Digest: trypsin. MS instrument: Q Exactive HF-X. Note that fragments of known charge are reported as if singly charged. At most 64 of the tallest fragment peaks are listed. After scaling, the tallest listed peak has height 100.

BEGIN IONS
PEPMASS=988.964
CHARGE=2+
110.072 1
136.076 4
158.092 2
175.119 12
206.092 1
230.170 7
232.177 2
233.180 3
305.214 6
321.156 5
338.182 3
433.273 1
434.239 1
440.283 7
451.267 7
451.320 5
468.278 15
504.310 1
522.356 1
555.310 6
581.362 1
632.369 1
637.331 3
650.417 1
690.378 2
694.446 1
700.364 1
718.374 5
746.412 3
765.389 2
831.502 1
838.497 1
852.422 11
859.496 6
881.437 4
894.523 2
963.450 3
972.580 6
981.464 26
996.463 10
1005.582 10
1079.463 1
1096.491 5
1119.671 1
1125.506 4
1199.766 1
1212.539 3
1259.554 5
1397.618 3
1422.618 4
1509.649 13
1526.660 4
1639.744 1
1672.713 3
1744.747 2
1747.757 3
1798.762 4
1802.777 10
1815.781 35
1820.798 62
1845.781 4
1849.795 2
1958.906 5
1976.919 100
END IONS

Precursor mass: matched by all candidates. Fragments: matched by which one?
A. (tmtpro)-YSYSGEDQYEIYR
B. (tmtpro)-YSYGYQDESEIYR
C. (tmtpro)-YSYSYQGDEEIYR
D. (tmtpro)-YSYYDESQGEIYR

Pick D, (tmtpro)-YSYYDESQGEIYR.

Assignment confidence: 0.99
Ion assignments: {"136.08": "Imm-Y", "158.09": "y1-NH3", "175.12": "y1", "305.21": "intact tag", "321.16": "y2-NH3", "338.18": "y2", "434.24": "y3-NH3", "440.28": "a1", "451.27": "y3", "468.28": "b1", "555.31": "b2", "637.33": "y5", "690.38": "a3", "700.36": "b3-H2O", "718.37": "b3", "765.39": "y6", "852.42": "y7", "881.44": "b4", "963.45": "y8-H2O", "981.46": "y8", "996.46": "b5", "1079.46": "y9-NH3", "1096.49": "y9", "1125.51": "b6", "1212.54": "b7", "1259.55": "y10", "1397.62": "b9", "1422.62": "y11", "1509.65": "y12", "1526.66": "b10", "1639.74": "b11", "1976.92": "precursor"}